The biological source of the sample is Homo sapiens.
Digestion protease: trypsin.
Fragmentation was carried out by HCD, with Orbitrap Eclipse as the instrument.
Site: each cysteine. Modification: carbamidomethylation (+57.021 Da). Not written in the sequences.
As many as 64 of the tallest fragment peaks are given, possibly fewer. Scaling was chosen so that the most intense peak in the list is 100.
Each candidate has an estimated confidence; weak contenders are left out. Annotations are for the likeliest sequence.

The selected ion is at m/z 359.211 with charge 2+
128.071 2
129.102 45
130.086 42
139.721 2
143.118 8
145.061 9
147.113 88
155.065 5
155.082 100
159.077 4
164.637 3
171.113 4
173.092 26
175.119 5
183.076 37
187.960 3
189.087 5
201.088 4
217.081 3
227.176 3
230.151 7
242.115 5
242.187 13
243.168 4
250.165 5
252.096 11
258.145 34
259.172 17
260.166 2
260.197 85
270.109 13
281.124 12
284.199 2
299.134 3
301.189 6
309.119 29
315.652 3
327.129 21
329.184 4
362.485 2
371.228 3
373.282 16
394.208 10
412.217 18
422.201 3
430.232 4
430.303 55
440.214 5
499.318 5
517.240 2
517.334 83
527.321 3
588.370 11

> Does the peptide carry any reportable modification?
Modifications to report: none.

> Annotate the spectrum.
- y1+, 147.11
- y2+, 260.20
- y3+, 373.28
- y4+, 430.30
- y5+, 517.33
- y5++, 259.17
- y6+, 588.37
- b2+, 201.09
- y1-H2O+, 129.10
- y1-NH3+, 130.09
- y2-H2O+, 242.19
- y2-NH3+, 243.17
- y5-H2O+, 499.32
- y5-H2O++, 250.17
- b2-H2O+, 183.08
- b3-H2O+, 270.11
- b4-H2O+, 327.13
- b5-H2O+, 440.21
- a2+, 173.09
- int(GI-CO), 143.12
- int(SG), 145.06
- int(AS), 159.08
- int(GI), 171.11
- int(IL), 227.18
- int(SGI), 258.15
- int(GIL), 284.20
- int(ASGI), 329.18
- int(SGIL), 371.23

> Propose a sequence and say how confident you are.
EASGILK
ID confidence: 99%

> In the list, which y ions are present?
y1, y2, y3, y4, y5 and y6.

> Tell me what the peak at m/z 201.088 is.
The peak at m/z 201.088 comes from b2+, that is, the first 2 residues (EA), charge 1+.